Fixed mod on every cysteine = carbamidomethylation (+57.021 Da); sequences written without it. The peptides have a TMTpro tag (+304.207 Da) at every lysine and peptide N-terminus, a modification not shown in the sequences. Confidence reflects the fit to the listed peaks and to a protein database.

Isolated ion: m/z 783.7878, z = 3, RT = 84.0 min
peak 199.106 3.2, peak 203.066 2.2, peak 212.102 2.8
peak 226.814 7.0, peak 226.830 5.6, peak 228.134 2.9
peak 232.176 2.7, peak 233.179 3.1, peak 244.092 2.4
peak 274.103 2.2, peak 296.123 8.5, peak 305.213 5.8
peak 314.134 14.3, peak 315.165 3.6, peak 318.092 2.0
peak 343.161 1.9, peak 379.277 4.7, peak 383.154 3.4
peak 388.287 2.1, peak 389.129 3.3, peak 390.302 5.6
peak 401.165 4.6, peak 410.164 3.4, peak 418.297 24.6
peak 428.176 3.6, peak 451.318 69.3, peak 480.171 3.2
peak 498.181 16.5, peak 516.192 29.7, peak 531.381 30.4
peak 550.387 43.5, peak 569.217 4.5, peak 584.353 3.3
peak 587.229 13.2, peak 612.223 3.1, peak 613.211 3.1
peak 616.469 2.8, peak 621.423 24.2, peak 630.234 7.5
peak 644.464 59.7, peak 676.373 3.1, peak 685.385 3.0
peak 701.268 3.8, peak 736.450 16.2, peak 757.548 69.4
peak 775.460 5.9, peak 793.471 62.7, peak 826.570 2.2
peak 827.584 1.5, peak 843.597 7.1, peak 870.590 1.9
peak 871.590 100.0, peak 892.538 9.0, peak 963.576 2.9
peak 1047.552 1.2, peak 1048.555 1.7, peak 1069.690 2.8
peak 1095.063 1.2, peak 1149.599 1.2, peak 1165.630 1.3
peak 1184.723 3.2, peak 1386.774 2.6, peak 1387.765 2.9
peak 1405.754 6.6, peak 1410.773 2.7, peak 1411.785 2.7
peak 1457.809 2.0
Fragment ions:
* 451.318 = y1
* 550.387 = y2
* 621.423 = y3
* 736.450 = y4
* 793.471 = y5
* 892.538 = y6
* 963.576 = y7
* 1165.630 = y9
* 418.297 = b1
* 531.381 = b2
* 644.464 = b3
* 757.548 = b4
* 871.590 = b5
* 1069.690 = b7
* 1184.723 = b8
* 1386.774 = b10
* 1457.809 = b11
* 390.302 = a1
* 616.469 = a3
* 843.597 = a5
* 199.106 = int(PT)
* 203.066 = int(DS)
* 212.102 = int(NP)
* 228.134 = int(IN)
* 244.092 = int(GN(deam)A)
* 274.103 = int(SDA)
* 296.123 = int(PTD-H2O)
* 314.134 = int(PTD)
* 318.092 = int(DSD)
* 343.161 = int(DAVG)
* 389.129 = int(DSDA)
* 401.165 = int(PTDS)
* 428.176 = int(NPTD)
* 516.192 = int(PTDSD)
* 587.229 = int(PTDSDA)
* 305.213 = whole tag
Call: ILLINPTDSDAVGN(deam)AVK
ID confidence: near certain, 99%
Modified residues: deamidation on N14 | Order taken from the database: P6-T7, S9-D10

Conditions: The proteins were cleaved with trypsin. The instrument in this experiment was Orbitrap Fusion Lumos.